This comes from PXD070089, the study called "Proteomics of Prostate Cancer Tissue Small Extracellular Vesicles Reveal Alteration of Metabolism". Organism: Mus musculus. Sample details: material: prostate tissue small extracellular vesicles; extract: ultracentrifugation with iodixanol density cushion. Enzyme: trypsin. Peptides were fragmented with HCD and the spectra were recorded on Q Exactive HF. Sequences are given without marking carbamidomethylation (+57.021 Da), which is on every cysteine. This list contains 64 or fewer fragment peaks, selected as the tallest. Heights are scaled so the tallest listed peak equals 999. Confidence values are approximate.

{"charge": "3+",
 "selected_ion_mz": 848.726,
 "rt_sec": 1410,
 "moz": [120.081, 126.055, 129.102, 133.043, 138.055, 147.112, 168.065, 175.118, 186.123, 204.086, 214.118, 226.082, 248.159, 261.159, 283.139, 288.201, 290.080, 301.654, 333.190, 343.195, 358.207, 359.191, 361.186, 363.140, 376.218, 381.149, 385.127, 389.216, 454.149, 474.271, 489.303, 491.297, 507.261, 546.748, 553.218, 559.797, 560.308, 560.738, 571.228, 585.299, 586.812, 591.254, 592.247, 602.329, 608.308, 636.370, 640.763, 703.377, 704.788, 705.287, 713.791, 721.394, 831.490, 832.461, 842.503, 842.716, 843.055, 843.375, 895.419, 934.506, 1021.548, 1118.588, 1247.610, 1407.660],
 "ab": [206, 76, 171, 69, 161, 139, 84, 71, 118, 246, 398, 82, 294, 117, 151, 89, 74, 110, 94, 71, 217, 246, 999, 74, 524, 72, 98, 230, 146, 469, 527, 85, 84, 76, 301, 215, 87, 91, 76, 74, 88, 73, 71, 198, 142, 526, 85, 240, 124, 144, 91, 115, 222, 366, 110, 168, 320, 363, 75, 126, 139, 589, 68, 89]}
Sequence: QDHSCKPGQVCEPSGGVLTCVTK
Posterior probability: 99%
Lower-ranked matches: none in contention
Modified residues: only the fixed ones
Elemental formula: C103H170N32O37S3
Calculated mass: 2543.1567 Da
Cleavages seen: 11 of 22
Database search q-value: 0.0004
Measured neutral mass: 2543.156 Da
Specificity: one end was not made by the enzyme
Order not fixed by the main ion series: Q1-H3, S4-V10, G15-V17, C20-V21
Assignments: 129.102 [y1-H2O+], 133.043 [imm C(cam)], 147.112 [y1+], 214.118 [int. GGV], 226.082 [b2-H2O+], 248.159 [y2+], 283.139 [int. PGQ], 363.140 [b3-H2O+], 381.149 [b3+], 385.127 [int. HSC], 507.261 [y4+], 559.797 [y11++], 560.738 [b10-NH3++], 608.308 [y5+], 640.763 [b11-NH3++], 703.377 [y6-H2O+], 704.788 [b12-H2O++], 705.287 [b12-NH3++], 713.791 [b12++], 721.394 [y6+], 842.716 [parent-H2O+++], 843.055 [parent-NH3+++], 934.506 [y9+], 1021.548 [y10+], 1118.588 [y11+], 1247.610 [y12+], 1407.660 [y13+]